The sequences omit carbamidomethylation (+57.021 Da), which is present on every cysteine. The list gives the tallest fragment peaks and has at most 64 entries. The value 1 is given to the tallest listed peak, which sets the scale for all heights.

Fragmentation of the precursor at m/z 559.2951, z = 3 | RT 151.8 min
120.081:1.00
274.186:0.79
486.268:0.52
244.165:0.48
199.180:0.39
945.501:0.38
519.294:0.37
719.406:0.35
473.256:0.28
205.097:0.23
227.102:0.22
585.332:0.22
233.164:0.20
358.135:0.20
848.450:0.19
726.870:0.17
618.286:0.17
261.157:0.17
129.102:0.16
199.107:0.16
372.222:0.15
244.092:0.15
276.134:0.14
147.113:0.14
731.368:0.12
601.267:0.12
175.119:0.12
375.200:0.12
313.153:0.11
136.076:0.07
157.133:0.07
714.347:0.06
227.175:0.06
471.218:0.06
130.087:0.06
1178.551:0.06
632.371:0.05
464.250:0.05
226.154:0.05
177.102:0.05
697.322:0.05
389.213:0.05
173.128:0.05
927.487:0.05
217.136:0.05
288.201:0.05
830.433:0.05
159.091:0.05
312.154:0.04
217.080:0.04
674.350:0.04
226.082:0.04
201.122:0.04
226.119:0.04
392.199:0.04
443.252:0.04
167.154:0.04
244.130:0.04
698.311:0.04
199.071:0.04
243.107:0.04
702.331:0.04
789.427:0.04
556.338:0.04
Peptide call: FLNENLPESIFGAPK - very high
Chemical formula: C78H118N18O23
Backbone bonds with an ion: 11 of 14
From protein: Splicing factor 3B subunit 3 (SF3B3, Q15393)
Organism: Homo sapiens
Precursor neutral mass: 1674.863 Da
Fragment ions:
ion	m/z
immonium F	120.081
y1-H2O	129.102
y1-NH3	130.087
y1	147.113
internal SI-CO	173.128
internal FG-CO	177.102
internal ES-H2O	199.071
internal PE-CO	199.107
internal SI	201.122
internal FG	205.097
internal ES	217.080
internal NE-H2O	226.082
internal GAP	226.119
y2-H2O	226.154
internal PE	227.102
a2	233.164
internal NE	244.092
y2	244.165
b2	261.157
internal FGA	276.134
internal NEN	358.135
y4	372.222
b3	375.200
y9-H2O(2+)	464.250
internal LNEN	471.218
y9(2+)	473.256
y5	519.294
b5-NH3	601.267
b5	618.286
y6	632.371
b6-NH3	714.347
y7	719.406
b6	731.368
y8-H2O	830.433
y8	848.450
y9-H2O	927.487
y9	945.501

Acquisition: The sample analysed here came from Homo sapiens. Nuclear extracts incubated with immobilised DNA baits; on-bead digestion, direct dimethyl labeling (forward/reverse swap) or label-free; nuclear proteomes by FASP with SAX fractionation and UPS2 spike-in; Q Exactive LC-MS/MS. The sample: strain: K562; treatment: none (nuclear proteome); extract: nuclear extract, FASP digest; method: label-free, SAX fractionation; fraction: SAX pH 4. The technique used to fragment the peptides was HCD.